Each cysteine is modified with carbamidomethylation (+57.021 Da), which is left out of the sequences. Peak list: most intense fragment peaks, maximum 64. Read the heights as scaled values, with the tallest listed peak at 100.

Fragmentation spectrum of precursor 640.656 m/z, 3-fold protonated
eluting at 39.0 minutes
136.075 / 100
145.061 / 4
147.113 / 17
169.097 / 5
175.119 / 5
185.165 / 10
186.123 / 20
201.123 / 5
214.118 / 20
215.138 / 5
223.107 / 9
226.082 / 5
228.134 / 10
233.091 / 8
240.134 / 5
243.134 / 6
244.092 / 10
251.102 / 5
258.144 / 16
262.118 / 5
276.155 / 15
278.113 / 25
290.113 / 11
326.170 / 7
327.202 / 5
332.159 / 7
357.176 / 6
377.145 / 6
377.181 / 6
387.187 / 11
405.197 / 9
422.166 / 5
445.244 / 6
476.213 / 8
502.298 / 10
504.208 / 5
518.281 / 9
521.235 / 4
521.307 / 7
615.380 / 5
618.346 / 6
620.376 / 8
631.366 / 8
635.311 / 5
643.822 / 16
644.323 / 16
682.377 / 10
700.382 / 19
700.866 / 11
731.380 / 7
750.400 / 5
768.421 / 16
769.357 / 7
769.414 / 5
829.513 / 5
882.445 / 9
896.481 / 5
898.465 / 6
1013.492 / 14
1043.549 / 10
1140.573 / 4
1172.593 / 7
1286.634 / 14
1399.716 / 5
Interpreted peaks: 136.08 = imm. Y, 145.06 = b2, 147.11 = y1, 186.12 = internal NV-CO, 214.12 = internal NV, 215.14 = internal IE-CO, 223.11 = internal SY-CO, 226.08 = internal NE-H2O, 228.13 = internal IN, 233.09 = internal SY-H2O, 243.13 = internal IE, 244.09 = internal NE, 251.10 = internal SY, 258.14 = y2-H2O, 276.16 = y2, 278.11 = internal YN, 290.11 = b3-H2O, 327.20 = internal NVI, 357.18 = internal INE, 377.18 = internal YNV, 387.19 = y3-H2O, 405.20 = y3, 422.17 = b4, 504.21 = b5-NH3, 518.28 = y4, 521.24 = b5, 631.37 = y5, 635.31 = y10-NH3^2+, 643.82 = y10^2+, 644.32 = y10^2+ M+1, 768.42 = y6, 896.48 = y7, 1043.55 = y8, 1172.59 = y9, 1286.63 = y10, 1399.72 = y11
Likeliest peptide: GSYNVINEFQHLIEEK
Confidence: near certain, 99%
Also possible: none
Mods: none | Formula: C86H130N22O28 | Explained intensity: 69% | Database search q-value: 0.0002 | From protein: (2Fe-2S) ferredoxin domain-containing protein (Cthe_0431, A3DCJ0) | Residues: 16-31 | Organism: Acetivibrio thermocellus | Measured neutral mass: 1918.946 Da | Order not shown by the fragments: G1-S2, Y3-N4

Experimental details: Recorded for this sample: organism: SEM1b microbial consortium (Ruminiclostridium thermocellum, Coprothermobacter proteolyticus, Methanothermobacter thermautotrophicus and others); material: cells from culture; medium: spruce cellulose medium; time: 18 h. The enzyme used for digestion was trypsin. Instrument: Q Exactive, HCD.